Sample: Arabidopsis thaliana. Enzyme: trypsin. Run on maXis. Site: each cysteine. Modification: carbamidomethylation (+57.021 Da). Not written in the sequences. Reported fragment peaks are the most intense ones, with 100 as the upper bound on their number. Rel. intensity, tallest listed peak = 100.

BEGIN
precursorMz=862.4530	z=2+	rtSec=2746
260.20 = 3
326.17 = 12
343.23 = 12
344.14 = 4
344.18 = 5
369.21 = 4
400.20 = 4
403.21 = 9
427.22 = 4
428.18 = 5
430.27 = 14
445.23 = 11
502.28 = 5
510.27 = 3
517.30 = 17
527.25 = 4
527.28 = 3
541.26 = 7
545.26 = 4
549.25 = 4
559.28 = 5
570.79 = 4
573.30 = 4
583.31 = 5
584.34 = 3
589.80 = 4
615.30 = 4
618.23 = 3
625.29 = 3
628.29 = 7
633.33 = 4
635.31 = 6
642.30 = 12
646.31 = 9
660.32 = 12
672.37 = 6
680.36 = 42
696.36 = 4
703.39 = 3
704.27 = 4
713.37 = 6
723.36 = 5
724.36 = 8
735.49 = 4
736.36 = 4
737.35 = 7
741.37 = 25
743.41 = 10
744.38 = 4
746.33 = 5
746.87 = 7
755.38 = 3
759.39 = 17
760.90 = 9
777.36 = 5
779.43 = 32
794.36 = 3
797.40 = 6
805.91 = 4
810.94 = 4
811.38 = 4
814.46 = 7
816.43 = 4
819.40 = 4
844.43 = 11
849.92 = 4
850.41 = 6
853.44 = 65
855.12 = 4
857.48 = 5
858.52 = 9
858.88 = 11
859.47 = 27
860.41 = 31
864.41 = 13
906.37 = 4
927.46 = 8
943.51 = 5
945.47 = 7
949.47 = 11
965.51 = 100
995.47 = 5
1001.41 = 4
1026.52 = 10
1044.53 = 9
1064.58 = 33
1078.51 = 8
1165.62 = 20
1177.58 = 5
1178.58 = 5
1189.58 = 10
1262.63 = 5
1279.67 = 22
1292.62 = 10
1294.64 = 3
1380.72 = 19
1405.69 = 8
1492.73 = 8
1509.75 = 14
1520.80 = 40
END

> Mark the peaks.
{"343.23": "y3", "430.27": "y4", "517.30": "y5", "680.36": "y6", "779.43": "y7", "965.51": "y8", "1064.58": "y9", "1165.62": "y10", "583.31": "y10²⁺", "1279.67": "y11", "1380.72": "y12", "1509.75": "y13", "755.38": "y13²⁺", "805.91": "y14²⁺", "344.18": "b3", "445.23": "b4", "559.28": "b5", "660.32": "b6", "759.39": "b7", "945.47": "b8", "1044.53": "b9", "1294.64": "b11", "1262.63": "y11-NH3", "1492.73": "y13-NH3", "746.87": "y13-NH3²⁺", "797.40": "y14-NH3²⁺", "326.17": "b3-H2O", "427.22": "b4-H2O", "541.26": "b5-H2O", "642.30": "b6-H2O", "741.37": "b7-H2O", "927.46": "b8-H2O", "1026.52": "b9-H2O", "1189.58": "b10-H2O", "853.44": "precursor-H2O²⁺"}

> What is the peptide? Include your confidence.
LTETNTVWVYSSPVK
Estimated probability: 0.99
Lower-ranked matches: none found

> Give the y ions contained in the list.
y3, y4, y5, y6, y7, y8, y9, y10, y11, y12, y13 and y14.

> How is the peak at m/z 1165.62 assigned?
You are looking at y10 at m/z 1165.62, which corresponds to the last 10 residues (TVWVYSSPVK), charge 1+.

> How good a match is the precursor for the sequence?
Calc. m/z 862.4487, error +5.0 ppm.

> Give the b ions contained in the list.
b3, b4, b5, b6, b7, b8, b9 and b11.